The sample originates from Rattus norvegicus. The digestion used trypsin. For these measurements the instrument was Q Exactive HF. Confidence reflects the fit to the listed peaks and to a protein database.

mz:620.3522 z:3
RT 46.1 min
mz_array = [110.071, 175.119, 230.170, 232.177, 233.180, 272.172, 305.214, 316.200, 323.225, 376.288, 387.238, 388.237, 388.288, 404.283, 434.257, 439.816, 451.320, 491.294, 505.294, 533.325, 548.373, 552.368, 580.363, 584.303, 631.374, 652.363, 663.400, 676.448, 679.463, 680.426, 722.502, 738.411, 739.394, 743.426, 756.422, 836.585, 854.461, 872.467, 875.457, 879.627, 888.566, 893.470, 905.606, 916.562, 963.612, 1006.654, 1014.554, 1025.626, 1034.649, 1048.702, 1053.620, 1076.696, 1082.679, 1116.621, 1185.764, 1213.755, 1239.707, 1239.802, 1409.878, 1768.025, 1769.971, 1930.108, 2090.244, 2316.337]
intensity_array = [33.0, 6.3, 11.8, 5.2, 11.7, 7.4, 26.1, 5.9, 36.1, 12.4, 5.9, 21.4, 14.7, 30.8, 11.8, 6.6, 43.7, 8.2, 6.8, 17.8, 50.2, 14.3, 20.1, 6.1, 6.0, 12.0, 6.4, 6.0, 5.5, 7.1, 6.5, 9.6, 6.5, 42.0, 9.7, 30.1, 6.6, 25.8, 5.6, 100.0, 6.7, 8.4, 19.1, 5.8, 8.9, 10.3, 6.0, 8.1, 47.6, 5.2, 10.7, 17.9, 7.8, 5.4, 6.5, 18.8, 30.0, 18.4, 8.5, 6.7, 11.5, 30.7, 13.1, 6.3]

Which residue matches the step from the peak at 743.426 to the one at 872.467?
Difference 129.041, in line with glutamate (E) (residue mass 129.043).

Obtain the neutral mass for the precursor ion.
That works out to 1858.035 Da: (m/z − 1.00728) × 3.

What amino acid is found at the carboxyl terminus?
K, lysine.

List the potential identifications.
  [TMTpro]-VK[TMTpro]C[Trioxidation]EYEK[TMTpro] | good

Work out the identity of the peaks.
whole tag 305.214 | a1 376.288 | b1 404.283 | y1 451.320 | y2 580.363 | y3 743.426 | b2 836.585 | y4-H2O 854.461 | y4 872.467 | b4 1116.621

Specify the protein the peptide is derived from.
Kinesin-like protein KIF21A (Kif21a, D3ZCG2), residues 719 to 725 (other genes whose proteins hold it: 1).

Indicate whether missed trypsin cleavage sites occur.
1; cleavage was missed after K2.

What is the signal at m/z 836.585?
m/z 836.585 is b2: the first 2 residues (VK), charge 1+.